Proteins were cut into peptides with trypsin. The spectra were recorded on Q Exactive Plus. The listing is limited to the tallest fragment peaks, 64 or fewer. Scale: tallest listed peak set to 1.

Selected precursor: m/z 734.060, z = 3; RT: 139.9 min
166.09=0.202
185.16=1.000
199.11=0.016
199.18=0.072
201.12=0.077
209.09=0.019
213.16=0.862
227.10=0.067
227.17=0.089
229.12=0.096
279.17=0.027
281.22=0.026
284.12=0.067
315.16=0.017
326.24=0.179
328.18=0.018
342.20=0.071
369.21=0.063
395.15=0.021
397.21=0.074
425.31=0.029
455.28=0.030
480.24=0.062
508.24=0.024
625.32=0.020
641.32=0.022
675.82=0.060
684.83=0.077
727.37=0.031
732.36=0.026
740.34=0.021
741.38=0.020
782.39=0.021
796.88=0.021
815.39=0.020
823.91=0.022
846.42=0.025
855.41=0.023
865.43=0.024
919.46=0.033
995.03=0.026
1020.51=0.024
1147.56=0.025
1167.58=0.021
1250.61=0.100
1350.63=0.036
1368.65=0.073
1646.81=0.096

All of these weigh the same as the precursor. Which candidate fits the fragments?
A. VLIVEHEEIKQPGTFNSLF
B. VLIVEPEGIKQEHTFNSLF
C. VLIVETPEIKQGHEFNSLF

Choose B, VLIVEPEGIKQEHTFNSLF. Counting the matched b and y ions gives 8 for A, 10 for B and 8 for C.

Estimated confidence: high, 99%
Peak labels: 166.09 = y1, 279.17 = y2, 480.24 = y4, 865.43 = y7, 1250.61 = y10, 1646.81 = y14, 823.91 = y14²⁺, 213.16 = b2, 326.24 = b3, 425.31 = b4, 815.39 = y14-NH3²⁺, 185.16 = a2, 199.11 = internal EP-CO, 199.18 = internal LI-CO, 201.12 = internal SL, 209.09 = internal EP-H2O, 227.10 = internal EP, 227.17 = internal LI, 229.12 = internal VE, 284.12 = internal PEG, 315.16 = internal NSL, 342.20 = internal IVE, 397.21 = internal PEGI, 455.28 = internal LIVE